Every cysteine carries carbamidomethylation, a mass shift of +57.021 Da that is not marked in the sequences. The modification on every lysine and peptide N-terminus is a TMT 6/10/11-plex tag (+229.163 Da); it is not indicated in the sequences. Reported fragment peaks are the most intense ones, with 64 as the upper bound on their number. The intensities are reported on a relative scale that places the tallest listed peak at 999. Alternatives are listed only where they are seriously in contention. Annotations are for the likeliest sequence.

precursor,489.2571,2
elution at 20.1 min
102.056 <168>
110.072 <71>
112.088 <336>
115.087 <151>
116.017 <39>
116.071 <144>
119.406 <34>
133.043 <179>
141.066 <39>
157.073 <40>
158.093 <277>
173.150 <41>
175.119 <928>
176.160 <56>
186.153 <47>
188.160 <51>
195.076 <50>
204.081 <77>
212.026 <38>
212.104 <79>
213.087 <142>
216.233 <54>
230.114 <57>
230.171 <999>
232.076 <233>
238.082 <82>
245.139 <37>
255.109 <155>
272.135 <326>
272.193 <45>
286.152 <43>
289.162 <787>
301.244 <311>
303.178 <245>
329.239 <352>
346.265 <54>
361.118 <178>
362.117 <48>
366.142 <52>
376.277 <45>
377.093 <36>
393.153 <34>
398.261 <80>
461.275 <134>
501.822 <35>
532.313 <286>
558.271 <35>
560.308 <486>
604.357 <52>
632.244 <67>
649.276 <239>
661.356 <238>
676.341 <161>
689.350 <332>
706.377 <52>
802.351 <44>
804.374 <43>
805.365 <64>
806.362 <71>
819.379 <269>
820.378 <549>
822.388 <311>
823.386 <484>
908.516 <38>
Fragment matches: 230.171 [intact tag], 175.119 [y1], 289.162 [y3], 560.308 [b3], 329.239 [b1], 112.088 [Imm-R-NH3], 689.350 [b4], 272.135 [y3-NH3], 301.244 [a1], 532.313 [a3], 158.093 [y1-NH3], 649.276 [y6], 661.356 [a4], 232.076 [internal CA], 133.043 [Imm-C(cam)], 361.118 [internal CAE], 102.056 [Imm-E], 461.275 [a2], 204.081 [internal CA-CO], 632.244 [y6-NH3]
Possible peptides: {"VCAEGGR": "about even, 60%", "other": "about even, 40%"}
Measured neutral mass: 976.500 Da

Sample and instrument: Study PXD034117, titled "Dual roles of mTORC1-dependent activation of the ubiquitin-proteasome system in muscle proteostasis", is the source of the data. Taxon: Mus musculus. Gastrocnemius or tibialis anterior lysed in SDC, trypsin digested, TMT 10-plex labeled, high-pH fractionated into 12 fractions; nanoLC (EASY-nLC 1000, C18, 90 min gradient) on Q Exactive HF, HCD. Digestion: trypsin. The spectra were recorded on Q Exactive HF.